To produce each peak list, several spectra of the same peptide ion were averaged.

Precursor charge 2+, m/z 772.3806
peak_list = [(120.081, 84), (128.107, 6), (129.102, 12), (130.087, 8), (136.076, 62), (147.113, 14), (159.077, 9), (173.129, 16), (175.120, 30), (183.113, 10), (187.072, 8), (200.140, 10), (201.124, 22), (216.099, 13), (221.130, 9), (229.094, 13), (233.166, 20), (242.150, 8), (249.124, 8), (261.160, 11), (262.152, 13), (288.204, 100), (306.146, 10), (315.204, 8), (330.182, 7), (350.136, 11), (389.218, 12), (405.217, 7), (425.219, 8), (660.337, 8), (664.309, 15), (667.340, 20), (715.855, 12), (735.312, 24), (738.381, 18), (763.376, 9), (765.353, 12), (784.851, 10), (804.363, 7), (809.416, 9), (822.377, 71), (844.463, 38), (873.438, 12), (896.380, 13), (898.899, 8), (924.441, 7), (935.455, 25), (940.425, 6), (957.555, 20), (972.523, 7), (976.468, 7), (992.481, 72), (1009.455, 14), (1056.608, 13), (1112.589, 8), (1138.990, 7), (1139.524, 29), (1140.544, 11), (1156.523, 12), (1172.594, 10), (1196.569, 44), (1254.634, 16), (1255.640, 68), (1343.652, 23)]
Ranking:
* VTFGFGLGTSWESR (prob. 99%)
Mods: none
Molecular formula: C71H102N18O21
Theoretical neutral mass: 1542.7467 Da
Explained intensity: 41%
Backbone bonds with an ion: 10 of 13
Species: Escherichia coli
Stretches of unproven order: V1-T2, S10-E12
Explained peaks: immonium F (120.081), y9+ (992.481), y7+ (822.377), y11+ (1196.569), y1+ (175.120), y8+ (935.455), y12+ (1343.652), b2+ (201.124), a2+ (173.129), y5+ (664.309), y2+ (262.152), y6+ (765.353), b2-H2O+ (183.113), int. TFG (306.146), int. TF-CO (221.130), int. GT (159.077), precursor-H2O++ (763.376), int. TF (249.124), b3-H2O+ (330.182), b4+ (405.217), y7-H2O+ (804.363)

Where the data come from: Sample from Escherichia coli. Peptide fragmentation: HCD.